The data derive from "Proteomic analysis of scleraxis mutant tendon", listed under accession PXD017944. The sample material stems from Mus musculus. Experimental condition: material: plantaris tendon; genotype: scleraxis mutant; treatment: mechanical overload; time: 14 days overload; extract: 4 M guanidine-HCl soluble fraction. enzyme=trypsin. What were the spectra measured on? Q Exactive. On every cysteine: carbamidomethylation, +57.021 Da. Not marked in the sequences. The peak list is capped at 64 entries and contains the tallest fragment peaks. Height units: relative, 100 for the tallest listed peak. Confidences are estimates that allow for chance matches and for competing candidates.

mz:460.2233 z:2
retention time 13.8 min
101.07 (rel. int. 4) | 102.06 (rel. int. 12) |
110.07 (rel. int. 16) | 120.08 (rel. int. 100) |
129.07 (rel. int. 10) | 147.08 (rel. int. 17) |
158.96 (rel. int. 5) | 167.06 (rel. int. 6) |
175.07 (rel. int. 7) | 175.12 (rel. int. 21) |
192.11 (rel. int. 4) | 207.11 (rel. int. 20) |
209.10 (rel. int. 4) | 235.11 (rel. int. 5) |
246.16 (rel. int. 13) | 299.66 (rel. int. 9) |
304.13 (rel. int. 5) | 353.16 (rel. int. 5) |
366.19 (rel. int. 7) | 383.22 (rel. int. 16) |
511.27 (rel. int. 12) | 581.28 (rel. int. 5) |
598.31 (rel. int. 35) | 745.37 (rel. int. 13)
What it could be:
* SSFSQHAR, probability 0.99
PTMs: none
Chemical formula: C38H58N14O13
Error: +1.4 ppm
Matched intensity: 89%
Protein: Prelamin-A/C (Lmna, P48678)
Protein positions: 428-435
Protein's organism: Mus musculus
Neutral mass: 918.432 Da
Peak identities: 101.07 (imm. Q) | 110.07 (imm. H) | 120.08 (imm. F) | 147.08 (a2) | 175.07 (b2) | 175.12 (y1) | 207.11 (SF-CO internal) | 209.10 (HA internal) | 235.11 (SF internal) | 246.16 (y2) | 299.66 (y5++) | 304.13 (b3-H2O) | 353.16 (SQH internal) | 366.19 (y3-NH3) | 383.22 (y3) | 511.27 (y4) | 581.28 (y5-NH3) | 598.31 (y5) | 745.37 (y6)